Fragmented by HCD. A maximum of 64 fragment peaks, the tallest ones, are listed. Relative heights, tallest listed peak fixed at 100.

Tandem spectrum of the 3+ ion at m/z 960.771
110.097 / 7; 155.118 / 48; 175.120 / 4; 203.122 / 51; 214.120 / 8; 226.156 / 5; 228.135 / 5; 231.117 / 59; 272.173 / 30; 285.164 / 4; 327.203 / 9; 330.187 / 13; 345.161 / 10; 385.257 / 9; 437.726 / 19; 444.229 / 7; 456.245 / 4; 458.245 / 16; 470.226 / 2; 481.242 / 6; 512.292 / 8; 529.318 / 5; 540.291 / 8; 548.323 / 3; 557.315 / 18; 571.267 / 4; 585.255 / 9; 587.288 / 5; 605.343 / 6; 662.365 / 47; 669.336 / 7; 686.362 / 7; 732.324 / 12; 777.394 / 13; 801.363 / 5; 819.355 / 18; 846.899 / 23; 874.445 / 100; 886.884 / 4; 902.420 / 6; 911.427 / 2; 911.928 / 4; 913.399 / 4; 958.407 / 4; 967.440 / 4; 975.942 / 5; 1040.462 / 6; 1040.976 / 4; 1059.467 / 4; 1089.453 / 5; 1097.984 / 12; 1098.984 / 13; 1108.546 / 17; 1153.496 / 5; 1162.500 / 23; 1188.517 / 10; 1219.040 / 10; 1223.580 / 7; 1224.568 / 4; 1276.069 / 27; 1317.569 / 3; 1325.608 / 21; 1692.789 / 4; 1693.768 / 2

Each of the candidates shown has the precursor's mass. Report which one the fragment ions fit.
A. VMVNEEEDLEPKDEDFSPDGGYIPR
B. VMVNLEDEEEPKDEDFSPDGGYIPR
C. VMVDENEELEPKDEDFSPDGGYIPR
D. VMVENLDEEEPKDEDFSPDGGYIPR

VMVNLEDEEEPKDEDFSPDGGYIPR (B). Matched ions (b and y): 24 for A, 30 for B, 22 for C and 26 for D.

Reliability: very strong
Marked peaks:
* 175.120 = y1+
* 272.173 = y2+
* 385.257 = y3+
* 548.323 = y4+
* 605.343 = y5+
* 662.365 = y6+
* 777.394 = y7+
* 874.445 = y8+
* 437.726 = y8++
* 481.242 = y9++
* 1108.546 = y10+
* 1223.580 = y11+
* 1692.789 = y15+
* 846.899 = y15++
* 911.427 = y16++
* 975.942 = y17++
* 1040.462 = y18++
* 1097.984 = y19++
* 1162.500 = y20++
* 1219.040 = y21++
* 1276.069 = y22++
* 1325.608 = y23++
* 231.117 = b2+
* 330.187 = b3+
* 444.229 = b4+
* 557.315 = b5+
* 686.362 = b6+
* 1059.467 = b9+
* 1188.517 = b10+
* 886.884 = b15++
* 902.420 = y16-H2O++
* 967.440 = y17-NH3++
* 1089.453 = y19-NH3++
* 1153.496 = y20-H2O++
* 540.291 = b5-NH3+
* 669.336 = b6-NH3+
* 913.399 = b8-NH3+
* 203.122 = a2+
* 529.318 = a5+
* 214.120 = int(VN)
* 226.156 = int(PK)
* 228.135 = int(NL)
* 327.203 = int(VNL)
* 345.161 = int(MVN)
* 456.245 = int(VNLE)
* 458.245 = int(MVNL)
* 470.226 = int(EPKD)
* 585.255 = int(PKDED)
* 732.324 = int(PKDEDF)
* 911.928 = y16++ isotope